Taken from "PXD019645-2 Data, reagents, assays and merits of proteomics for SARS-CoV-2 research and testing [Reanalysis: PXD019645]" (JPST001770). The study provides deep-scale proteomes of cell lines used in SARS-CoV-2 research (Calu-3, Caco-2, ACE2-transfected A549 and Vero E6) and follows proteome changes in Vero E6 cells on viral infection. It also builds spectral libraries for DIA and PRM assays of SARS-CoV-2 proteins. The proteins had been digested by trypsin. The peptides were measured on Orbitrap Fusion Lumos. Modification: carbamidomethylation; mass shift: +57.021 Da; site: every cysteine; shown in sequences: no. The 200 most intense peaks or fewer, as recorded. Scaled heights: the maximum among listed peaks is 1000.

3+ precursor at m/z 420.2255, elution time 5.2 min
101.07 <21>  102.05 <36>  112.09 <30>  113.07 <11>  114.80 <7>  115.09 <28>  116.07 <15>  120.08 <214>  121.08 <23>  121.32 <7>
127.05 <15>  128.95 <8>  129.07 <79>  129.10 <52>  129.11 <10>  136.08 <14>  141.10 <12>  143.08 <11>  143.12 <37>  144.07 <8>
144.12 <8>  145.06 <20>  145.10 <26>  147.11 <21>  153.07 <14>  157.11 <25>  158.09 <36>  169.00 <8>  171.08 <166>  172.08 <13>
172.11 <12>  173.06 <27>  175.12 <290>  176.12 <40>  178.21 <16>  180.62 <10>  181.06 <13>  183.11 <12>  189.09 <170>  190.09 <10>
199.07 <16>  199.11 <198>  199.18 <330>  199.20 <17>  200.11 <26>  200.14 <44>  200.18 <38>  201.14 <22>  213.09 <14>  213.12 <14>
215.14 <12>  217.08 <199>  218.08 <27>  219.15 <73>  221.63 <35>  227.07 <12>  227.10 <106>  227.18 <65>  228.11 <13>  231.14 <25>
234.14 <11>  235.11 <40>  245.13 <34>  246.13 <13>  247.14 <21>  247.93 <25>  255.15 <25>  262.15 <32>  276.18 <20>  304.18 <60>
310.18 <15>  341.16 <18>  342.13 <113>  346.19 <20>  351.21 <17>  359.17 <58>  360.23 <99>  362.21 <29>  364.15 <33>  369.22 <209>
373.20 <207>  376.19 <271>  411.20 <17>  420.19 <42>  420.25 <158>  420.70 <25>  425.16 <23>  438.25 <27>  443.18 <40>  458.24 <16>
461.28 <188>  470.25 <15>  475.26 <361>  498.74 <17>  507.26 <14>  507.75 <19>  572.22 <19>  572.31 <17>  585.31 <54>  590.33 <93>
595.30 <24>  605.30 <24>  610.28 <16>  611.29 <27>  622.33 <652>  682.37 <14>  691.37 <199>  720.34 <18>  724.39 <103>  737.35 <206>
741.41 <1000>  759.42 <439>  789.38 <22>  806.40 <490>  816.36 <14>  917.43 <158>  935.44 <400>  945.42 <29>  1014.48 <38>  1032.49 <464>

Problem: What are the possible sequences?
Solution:
  LLPEDTETGKR [high]

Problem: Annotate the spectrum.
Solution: y1+ (175.12) | y3+ (360.23) | y3++ (180.62) | y4+ (461.28) | y4++ (231.14) | y5+ (590.33) | y6+ (691.37) | y6++ (346.19) | y7+ (806.40) | y8+ (935.44) | y9+ (1032.49) | b2+ (227.18) | y1-H2O+ (157.11) | y1-NH3+ (158.09) | y3-NH3++ (172.11) | y5-H2O+ (572.31) | y8-H2O+ (917.43) | y9-H2O+ (1014.48) | y9-H2O++ (507.75) | a2+ (199.18) | int(PED) (342.13) | int(PEDT) (443.18) | int(PEDTE) (572.22) | immonium E (102.05) | immonium R-NH3 (112.09) | y1+ 13C (176.12)